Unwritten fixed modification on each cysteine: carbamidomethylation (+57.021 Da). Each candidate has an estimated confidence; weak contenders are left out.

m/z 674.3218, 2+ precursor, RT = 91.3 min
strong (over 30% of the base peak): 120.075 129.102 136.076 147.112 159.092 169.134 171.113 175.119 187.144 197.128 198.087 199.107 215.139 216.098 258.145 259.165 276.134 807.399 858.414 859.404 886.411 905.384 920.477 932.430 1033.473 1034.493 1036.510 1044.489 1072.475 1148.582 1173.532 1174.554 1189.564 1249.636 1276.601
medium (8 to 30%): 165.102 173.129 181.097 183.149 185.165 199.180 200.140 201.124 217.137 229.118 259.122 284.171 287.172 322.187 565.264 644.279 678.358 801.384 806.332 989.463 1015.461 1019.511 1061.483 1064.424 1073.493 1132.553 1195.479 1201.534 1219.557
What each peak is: no ion series assigned
ID: no reliable match

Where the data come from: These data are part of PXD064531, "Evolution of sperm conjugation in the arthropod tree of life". The sample: organism: Cuerna striata; material: spermatostyles (pooled from several males); extract: SDS-PAGE gel slice, in-gel tryptic digest; fraction: gel slice 2. Cleaved with trypsin. Acquisition was done on Orbitrap Fusion Lumos.